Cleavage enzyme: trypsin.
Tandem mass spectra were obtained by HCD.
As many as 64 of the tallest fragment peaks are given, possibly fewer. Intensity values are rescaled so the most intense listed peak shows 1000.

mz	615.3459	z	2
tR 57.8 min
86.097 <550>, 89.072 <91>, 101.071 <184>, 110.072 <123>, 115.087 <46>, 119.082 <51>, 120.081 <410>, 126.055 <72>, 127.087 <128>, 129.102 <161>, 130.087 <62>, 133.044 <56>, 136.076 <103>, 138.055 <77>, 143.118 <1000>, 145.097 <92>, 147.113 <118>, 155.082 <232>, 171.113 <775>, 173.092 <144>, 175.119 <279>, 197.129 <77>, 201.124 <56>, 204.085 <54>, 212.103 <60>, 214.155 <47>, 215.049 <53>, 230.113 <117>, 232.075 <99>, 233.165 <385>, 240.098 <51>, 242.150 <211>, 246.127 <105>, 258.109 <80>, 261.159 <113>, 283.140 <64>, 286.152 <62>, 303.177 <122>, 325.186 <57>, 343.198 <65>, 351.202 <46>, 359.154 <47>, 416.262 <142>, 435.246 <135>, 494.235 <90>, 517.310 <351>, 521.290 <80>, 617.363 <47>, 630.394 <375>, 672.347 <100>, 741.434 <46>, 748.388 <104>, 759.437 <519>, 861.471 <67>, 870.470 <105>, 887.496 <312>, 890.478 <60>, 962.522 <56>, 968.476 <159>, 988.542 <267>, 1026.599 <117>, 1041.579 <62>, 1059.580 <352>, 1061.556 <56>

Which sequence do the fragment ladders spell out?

Given a precursor m/z of 615.3459 and a charge of 2+, the neutral mass equals 1228.677 Da.

In the y series, reading runs from the C-terminus and begins at water plus a proton (19.018):
y1 175.119: +156.101 = R
y2 303.177: +128.058 = Q
y3 416.262: +113.085 = L/I
y4 517.310: +101.048 = T
y5 630.394: +113.084 = L/I
y6 759.437: +129.043 = E
y7 887.496: +128.059 = Q
y8 988.542: +101.046 = T
y9 1059.580: +71.038 = A
The gap from the last y ion to the whole peptide (MH+) is 170.10, which corresponds to a gap that fits A + V, or G + L/I (order open)

b series, read from the N-terminus, starting from a proton (1.007):
b2 171.113: +170.106 = a gap that fits A + V, or G + L/I (order open)
b3 242.150: +71.037 = A
b4 343.198: +101.048 = T

The steps fix [gap 170.106]ATQELTLQR, where a mass stands for residues that they leave open. L stands for leucine or isoleucine, which have the same mass.

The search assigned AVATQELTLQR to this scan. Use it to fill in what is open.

170.106 = AV (calculated 170.106)
Peptide mass: 1228.678 Da (calculated).

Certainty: 99%
Ion assignments:
- 86.097: immonium L/I
- 101.071: immonium Q
- 143.118: a2
- 145.097: AT-CO internal
- 155.082: AT-H2O internal
- 171.113: b2
- 173.092: AT internal
- 175.119: y1
- 212.103: TQ-H2O internal
- 214.155: a3
- 230.113: TQ internal
- 240.098: QE-H2O internal
- 242.150: b3
- 258.109: QE internal
- 286.152: y2-NH3
- 303.177: y2
- 325.186: b4-H2O
- 343.198: b4
- 359.154: TQE internal
- 416.262: y3
- 435.246: y7-H2O²⁺
- 517.310: y4
- 521.290: y9-H2O²⁺
- 630.394: y5
- 759.437: y6
- 870.470: y7-NH3
- 887.496: y7
- 988.542: y8
- 1041.579: y9-H2O
- 1059.580: y9